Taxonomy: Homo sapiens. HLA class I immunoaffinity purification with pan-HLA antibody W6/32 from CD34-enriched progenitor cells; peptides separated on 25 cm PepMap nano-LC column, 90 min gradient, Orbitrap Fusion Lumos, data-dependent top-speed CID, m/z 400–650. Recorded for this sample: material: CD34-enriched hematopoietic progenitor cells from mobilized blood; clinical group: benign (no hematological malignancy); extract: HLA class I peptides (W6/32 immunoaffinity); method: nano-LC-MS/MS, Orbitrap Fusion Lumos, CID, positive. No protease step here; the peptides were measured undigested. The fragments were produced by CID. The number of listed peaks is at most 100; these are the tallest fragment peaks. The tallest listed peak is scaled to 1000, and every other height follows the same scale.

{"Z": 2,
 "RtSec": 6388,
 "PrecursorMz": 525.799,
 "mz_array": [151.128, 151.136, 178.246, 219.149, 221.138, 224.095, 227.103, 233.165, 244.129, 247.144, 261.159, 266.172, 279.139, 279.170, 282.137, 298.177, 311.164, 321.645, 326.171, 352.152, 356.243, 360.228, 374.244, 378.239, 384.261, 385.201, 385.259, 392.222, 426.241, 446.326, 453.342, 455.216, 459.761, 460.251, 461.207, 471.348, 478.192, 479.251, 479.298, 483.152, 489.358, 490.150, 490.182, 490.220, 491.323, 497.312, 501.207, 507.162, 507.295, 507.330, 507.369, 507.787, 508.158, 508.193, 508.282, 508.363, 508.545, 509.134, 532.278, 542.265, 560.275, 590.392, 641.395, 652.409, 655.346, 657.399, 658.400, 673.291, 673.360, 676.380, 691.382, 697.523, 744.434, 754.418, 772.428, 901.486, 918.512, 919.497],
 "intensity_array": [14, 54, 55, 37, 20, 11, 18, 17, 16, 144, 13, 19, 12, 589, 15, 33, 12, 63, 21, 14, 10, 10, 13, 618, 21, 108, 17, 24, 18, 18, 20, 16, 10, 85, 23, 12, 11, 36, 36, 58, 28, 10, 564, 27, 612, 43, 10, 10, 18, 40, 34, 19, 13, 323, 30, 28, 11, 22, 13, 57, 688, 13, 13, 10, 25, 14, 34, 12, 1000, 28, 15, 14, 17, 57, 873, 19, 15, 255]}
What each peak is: 279.170 (y2), 378.239 (y3), 491.323 (y4), 590.392 (y5), 461.207 (b4), 560.275 (b5), 673.360 (b6), 772.428 (b7), 919.497 (b8), 261.159 (y2-H2O), 360.228 (y3-H2O), 542.265 (b5-H2O), 655.346 (b6-H2O), 754.418 (b7-H2O), 901.486 (b8-H2O), 532.278 (a5), 744.434 (a7), 219.149 (internal-VF-CO), 247.144 (internal-VF)
Proposed peptides:
1. LMTDVLVFL (prob. 99%)
Cleavages seen: 5 of 8
Protein match: Rho guanine nucleotide exchange factor 2 (ARHGEF2, Q92974)
Organism: Homo sapiens